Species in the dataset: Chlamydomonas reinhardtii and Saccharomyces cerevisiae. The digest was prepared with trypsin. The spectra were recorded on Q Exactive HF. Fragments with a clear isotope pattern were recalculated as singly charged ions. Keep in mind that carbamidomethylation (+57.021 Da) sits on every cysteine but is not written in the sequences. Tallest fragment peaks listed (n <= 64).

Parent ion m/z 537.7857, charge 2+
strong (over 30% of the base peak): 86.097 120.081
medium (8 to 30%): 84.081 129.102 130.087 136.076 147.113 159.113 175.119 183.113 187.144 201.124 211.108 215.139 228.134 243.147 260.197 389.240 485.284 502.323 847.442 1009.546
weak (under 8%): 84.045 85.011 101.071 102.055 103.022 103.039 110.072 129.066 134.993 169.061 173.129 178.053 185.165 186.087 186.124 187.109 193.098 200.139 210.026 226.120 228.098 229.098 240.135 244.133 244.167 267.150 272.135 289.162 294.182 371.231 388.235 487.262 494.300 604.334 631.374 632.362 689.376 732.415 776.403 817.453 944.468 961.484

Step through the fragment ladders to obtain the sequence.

The precursor sits at m/z 537.7857 with charge 2+, so the neutral mass is 1073.557 Da.

We read the y series from the C-terminus, starting from water plus a proton (19.018):
y1 147.113: +128.095 = K
y2 260.197: +113.084 = L/I
y3 389.240: +129.043 = E
y4 502.323: +113.083 = L/I
y6 732.415: +230.092 = a gap consistent with E + T, or M + V
y7 847.442: +115.027 = D
y8 961.484: +114.042 = N
Last y ion to MH+: 113.08 = L/I

Putting the steps together: LND(230.092 Da)LELK. This is not a full sequence. L is written for L/I.

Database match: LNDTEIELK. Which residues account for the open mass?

TE accounts for the 230.092 gap (calc. 230.090).
The peptide's calculated mass is 1073.560 Da.

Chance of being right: 99%
Assigned peaks: 84.05: imm. E-H2O; 84.08: imm. K-NH3; 86.10: imm. L/I; 102.06: imm. E; 129.10: y1-H2O; 130.09: y1-NH3; 147.11: y1; 200.14: a2; 211.11: b2-NH3; 228.13: b2; 260.20: y2; 371.23: y3-H2O; 389.24: y3; 502.32: y4; 732.42: y6; 847.44: y7; 961.48: y8